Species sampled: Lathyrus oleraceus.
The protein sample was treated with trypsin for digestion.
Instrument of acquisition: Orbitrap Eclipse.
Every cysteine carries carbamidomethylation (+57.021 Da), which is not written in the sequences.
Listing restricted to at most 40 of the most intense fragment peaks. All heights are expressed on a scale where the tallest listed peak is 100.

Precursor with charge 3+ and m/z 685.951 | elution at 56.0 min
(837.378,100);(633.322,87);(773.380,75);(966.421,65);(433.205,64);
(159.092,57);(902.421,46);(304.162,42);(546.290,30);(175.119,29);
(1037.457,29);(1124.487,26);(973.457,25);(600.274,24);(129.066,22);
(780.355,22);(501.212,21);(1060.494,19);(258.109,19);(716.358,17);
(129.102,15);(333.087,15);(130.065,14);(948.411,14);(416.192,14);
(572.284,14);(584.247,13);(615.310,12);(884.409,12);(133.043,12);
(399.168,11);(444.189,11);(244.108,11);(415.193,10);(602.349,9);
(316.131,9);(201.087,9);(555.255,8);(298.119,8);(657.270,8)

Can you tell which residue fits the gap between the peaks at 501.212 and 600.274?
The match is valine (V): gap 99.062, residue mass 99.068.

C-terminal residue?
Arginine (R).

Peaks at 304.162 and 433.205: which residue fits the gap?
Between the peaks lies a gap of 129.043, matching glutamate (E), for which the residue mass is 129.043.

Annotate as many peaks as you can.
175.119  y1
304.162  y2
433.205  y3
546.290  y4
633.322  y5
780.355  y6
837.378  y7
966.421  y8
1037.457  y9
1124.487  y10
129.066  b2
258.109  b3
444.189  b4
501.212  b5
600.274  b6
415.193  y3-H2O
615.310  y5-H2O
716.358  y6-CH4SO
773.380  y7-CH4SO
902.421  y8-CH4SO
948.411  y8-H2O
973.457  y9-CH4SO
1060.494  y10-CH4SO
416.192  a4
572.284  a6
201.087  int AE
244.108  int WG
298.119  int EW-H2O
316.131  int EW
333.087  int GDC
133.043  imm C(cam)
159.092  imm W

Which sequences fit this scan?
GAEWGVGDCSAEGM(ox)SIEER - 99%

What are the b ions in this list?
b2, b3, b4, b5 and b6.

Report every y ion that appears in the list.
y1, y2, y3, y4, y5, y6, y7, y8, y9 and y10.

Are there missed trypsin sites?
No missed sites.